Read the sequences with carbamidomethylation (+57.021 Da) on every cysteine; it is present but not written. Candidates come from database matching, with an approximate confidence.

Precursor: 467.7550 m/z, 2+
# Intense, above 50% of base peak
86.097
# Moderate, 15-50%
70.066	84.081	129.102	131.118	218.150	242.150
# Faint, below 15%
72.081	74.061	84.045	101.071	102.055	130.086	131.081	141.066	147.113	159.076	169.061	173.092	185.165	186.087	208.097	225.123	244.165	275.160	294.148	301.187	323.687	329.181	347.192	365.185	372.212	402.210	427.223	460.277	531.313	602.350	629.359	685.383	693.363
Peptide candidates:
  IQSQLAM(+15.99)K	55%
  LQSQLSMK	20%
Observed mass: 933.495 Da
Fragment matches, assuming the first:
imm(Q-NH3): 84.045
imm(K-NH3): 84.081
imm(L/I): 86.097
imm(Q): 101.071
y1-H2O: 129.102
y1-NH3: 130.086
y1: 147.113
b2-NH3: 225.123
b2: 242.150
y2: 294.148
a3: 301.187
b3: 329.181
y3: 365.185
y7-H2O²⁺: 402.210
y6-CH4SO: 629.359
y6: 693.363

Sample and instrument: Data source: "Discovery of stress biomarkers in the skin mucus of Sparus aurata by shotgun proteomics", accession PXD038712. Taxon: Sparus aurata. Experimental condition: material: skin mucus; treatment: hypoxia. Digested with trypsin. The instrument was Q Exactive.